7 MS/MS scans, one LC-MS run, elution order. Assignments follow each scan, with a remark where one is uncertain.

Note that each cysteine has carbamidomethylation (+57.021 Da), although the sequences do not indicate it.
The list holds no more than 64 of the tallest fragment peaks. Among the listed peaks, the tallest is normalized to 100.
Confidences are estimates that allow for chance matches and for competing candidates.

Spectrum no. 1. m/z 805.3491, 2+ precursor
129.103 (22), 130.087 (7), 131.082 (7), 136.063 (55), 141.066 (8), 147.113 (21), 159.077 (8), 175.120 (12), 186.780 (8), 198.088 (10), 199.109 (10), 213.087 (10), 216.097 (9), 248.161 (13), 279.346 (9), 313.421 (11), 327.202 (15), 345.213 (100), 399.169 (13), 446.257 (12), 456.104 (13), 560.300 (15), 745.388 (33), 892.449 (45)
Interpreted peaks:
| m/z | ion |
|---|---|
| 147.113 | y1 |
| 248.161 | y2 |
| 345.213 | y3 |
| 446.257 | y4 |
| 560.300 | y5 |
| 745.388 | y7 |
| 892.449 | y8 |
| 159.077 | b2 |
| 129.103 | y1-H2O |
| 130.087 | y1-NH3 |
| 327.202 | y3-H2O |
| 141.066 | b2-H2O |
| 131.082 | a2 |
| 198.088 | SQ-H2O internal |
| 199.109 | TP internal |
| 216.097 | SQ internal |
Peptide candidates: {"ASQT(+79.97)SYFNANTPTK": "55%", "ASQTS(+79.97)YFNANTPTK": "35%", "AS(+79.97)QTSYFNANTPTK": "5%"}
These differ only in where the modification sits.

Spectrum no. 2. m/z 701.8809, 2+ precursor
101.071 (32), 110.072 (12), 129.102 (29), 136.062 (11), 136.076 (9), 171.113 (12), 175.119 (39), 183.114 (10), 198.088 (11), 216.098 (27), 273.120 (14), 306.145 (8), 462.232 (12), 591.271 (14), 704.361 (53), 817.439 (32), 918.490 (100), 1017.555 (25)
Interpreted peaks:
| m/z | ion |
|---|---|
| 175.119 | y1 |
| 462.232 | y4 |
| 591.271 | y5 |
| 704.361 | y6 |
| 817.439 | y7 |
| 918.490 | y8 |
| 1017.555 | y9 |
| 171.113 | b2 |
| 273.120 | y2-NH3 |
| 198.088 | SQ-H2O internal |
| 216.098 | SQ internal |
| 101.071 | imm Q |
Peptide candidates: {"LGSQVTIIETADR": "99%"}
Precursor error: +0.6 ppm
Share of listed intensity explained: 83%

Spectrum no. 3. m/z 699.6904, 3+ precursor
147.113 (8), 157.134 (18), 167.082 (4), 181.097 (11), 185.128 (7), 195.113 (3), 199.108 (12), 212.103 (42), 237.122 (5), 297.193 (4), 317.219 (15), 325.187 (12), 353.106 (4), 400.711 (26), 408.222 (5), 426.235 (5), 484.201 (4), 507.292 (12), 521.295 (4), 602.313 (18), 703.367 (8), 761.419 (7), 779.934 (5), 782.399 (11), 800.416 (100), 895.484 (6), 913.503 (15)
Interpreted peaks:
| m/z | ion |
|---|---|
| 147.113 | y1 |
| 800.416 | b7 |
| 913.503 | b8 |
| 521.295 | b9^2+ |
Peptide candidates: {"IKGQFPEIQINSYMDSVK": "60%", "another sequence or form": "40%"}

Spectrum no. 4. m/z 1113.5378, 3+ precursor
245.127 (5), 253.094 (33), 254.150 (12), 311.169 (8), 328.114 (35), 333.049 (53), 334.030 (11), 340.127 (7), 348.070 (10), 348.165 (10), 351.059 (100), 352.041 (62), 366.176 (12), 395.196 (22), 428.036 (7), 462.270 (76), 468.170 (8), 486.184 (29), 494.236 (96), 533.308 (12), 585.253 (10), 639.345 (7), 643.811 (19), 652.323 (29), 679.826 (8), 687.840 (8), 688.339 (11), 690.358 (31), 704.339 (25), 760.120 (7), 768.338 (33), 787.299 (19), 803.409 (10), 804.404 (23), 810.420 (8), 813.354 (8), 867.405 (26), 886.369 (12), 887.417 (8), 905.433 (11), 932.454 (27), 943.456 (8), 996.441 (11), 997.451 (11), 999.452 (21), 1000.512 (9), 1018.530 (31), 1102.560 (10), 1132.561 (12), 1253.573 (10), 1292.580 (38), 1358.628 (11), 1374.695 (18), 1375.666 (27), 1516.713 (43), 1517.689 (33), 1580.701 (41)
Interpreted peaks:
| m/z | ion |
|---|---|
| 395.196 | y3 |
| 768.338 | y6 |
| 867.405 | y7 |
| 996.441 | y8 |
| 1253.573 | y11 |
| 1580.701 | y14 |
| 253.094 | b2 |
| 366.176 | b3 |
| 494.236 | b4 |
| 690.358 | b6 |
| 804.404 | b7 |
| 905.433 | b8 |
| 1018.530 | b9 |
| 1132.561 | b10 |
| 652.323 | b12^2+ |
| 1374.695 | b13 |
| 687.840 | b13^2+ |
| 704.339 | y6-CH4SO |
| 803.409 | y7-CH4SO |
| 932.454 | y8-CH4SO |
| 1102.560 | y10-CH4SO |
| 348.165 | b3-H2O |
| 1000.512 | b9-H2O |
| 643.811 | b12-NH3^2+ |
| 311.169 | PVN internal |
| 328.114 | PDD internal |
| 486.184 | PDDSA internal |
| 585.253 | PDDSAV internal |
| 639.345 | PVNTIN internal |
| 688.339 | b13^2+ isotope |
| 997.451 | y8 isotope |
Peptide candidates: {"HDIQPVNTINNGAIASIPDDSAVEVNCVM(+15.99)TK": "99%"}
Precursor error: -0.1 ppm
Share of listed intensity explained: 52%

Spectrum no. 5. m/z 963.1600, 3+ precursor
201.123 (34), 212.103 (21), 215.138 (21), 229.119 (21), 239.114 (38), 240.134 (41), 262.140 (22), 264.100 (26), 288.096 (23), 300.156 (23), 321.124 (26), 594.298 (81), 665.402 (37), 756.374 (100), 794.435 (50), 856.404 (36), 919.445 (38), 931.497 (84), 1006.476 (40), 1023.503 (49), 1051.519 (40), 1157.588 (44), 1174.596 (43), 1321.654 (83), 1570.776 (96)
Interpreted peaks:
| m/z | ion |
|---|---|
| 665.402 | y5 |
| 794.435 | y6 |
| 931.497 | y7 |
| 1174.596 | y9 |
| 1321.654 | y10 |
| 239.114 | b2 |
| 756.374 | b6 |
| 919.445 | b7 |
| 1006.476 | b8 |
| 594.298 | b10-H2O^2+ |
| 215.138 | LT internal |
Peptide candidates: {"THVRFDYSKALTFFNEHELTYLR": "90%"}
Precursor error: +4.5 ppm
Share of listed intensity explained: 55%

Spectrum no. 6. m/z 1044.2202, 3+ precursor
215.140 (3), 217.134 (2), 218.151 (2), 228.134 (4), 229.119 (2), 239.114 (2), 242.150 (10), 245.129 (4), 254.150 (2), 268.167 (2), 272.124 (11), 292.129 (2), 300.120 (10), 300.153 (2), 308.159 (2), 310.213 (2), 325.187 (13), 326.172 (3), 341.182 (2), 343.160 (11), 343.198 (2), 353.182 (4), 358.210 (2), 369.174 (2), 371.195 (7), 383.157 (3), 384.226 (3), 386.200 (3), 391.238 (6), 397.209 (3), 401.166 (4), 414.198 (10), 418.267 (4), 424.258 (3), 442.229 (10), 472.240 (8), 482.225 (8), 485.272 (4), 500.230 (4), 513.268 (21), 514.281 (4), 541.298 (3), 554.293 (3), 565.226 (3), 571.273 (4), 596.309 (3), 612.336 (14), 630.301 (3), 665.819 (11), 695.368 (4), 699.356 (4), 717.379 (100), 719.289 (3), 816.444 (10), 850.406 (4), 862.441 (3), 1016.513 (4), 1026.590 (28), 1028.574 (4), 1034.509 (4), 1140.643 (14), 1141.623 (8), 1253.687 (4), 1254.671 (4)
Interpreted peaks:
| m/z | ion |
|---|---|
| 218.151 | y2 |
| 418.267 | y4 |
| 717.379 | y7 |
| 816.444 | y8 |
| 1026.590 | y10 |
| 1140.643 | y11 |
| 242.150 | b3 |
| 371.195 | b4 |
| 442.229 | b5 |
| 513.268 | b6 |
| 612.336 | b7 |
| 699.356 | y7-H2O |
| 353.182 | b4-H2O |
| 695.368 | b8-H2O |
| 343.198 | a4 |
| 485.272 | a6 |
| 215.140 | TI internal |
| 228.134 | IN internal |
| 272.124 | AAE internal |
| 292.129 | YQ internal |
| 300.120 | PSD internal |
| 310.213 | PLV internal |
| 325.187 | INP internal |
| 343.160 | AAEA internal |
| 401.166 | PSDT internal |
| 424.258 | NPLV internal |
| 571.273 | PSDTVA internal |
Peptide candidates: {"VAAEAAVTGDYQTALLAMTINPLVPSDTVAK": "90%"}
Precursor error: +3.8 ppm
Share of listed intensity explained: 68%

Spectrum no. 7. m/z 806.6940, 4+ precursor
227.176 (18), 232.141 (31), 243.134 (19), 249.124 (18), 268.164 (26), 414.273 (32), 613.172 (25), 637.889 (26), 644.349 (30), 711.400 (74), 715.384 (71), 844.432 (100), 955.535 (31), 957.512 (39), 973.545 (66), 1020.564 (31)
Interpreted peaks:
| m/z | ion |
|---|---|
| 232.141 | y2 |
| 644.349 | y6 |
| 715.384 | y7 |
| 844.432 | y8 |
| 957.512 | y9 |
| 973.545 | b9 |
| 1020.564 | b18^2+ |
| 955.535 | b9-H2O |
| 227.176 | II internal |
| 243.134 | IE internal |
| 249.124 | TF internal |
Peptide candidates: {"VDGRIIFATFASNIHRLQQVIEAAVQNGR": "90%"}
Precursor error: +2.9 ppm
Share of listed intensity explained: 71%

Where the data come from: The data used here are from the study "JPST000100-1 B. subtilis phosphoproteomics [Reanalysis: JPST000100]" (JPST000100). Origin (species): Bacillus subtilis. Bacterial protein digestion, phosphopeptide enrichment, LC-MS/MS on a TripleTOF 5600. Sample details: extract: phosphopeptide enrichment. Cleavage enzyme: trypsin. The peptides were measured on TripleTOF 5600.